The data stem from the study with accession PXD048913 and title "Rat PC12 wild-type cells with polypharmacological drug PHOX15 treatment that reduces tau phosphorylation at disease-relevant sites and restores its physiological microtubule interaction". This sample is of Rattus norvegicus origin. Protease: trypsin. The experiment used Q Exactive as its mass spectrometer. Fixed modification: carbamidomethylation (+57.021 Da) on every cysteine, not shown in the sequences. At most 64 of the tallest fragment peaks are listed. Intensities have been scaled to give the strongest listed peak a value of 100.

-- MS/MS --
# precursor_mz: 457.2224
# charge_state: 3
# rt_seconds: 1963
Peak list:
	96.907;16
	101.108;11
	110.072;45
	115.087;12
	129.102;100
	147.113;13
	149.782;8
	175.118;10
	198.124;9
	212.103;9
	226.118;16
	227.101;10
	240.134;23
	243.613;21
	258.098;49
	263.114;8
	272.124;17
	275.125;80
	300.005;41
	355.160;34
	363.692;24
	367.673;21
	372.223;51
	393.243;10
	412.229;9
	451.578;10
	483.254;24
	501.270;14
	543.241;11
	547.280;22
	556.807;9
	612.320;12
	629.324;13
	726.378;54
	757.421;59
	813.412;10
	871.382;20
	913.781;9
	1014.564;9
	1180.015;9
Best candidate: HHPNGTPQEPQK 0.90
PTMs: none; Theoretical neutral mass: 1368.6535 Da; Mass error: -5.9 ppm; Explained intensity: 55%; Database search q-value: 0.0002; Source protein: von Willebrand factor A domain-containing protein 5A (Vwa5al1, D4A1U8); Organism: Rattus norvegicus; Order not shown by the fragments: P3-N4, P10-Q11
Labelled peaks: y1 (147.113), y3 (372.223), y4 (501.270), y5 (629.324), y6 (726.378), y6^2+ (363.692), b2 (275.125), b4^2+ (243.613), b5 (543.241), b5^2+ (272.124), y1-H2O (129.102), y4-H2O (483.254), int(PQE) (355.160), imm(K) (101.108), imm(H) (110.072)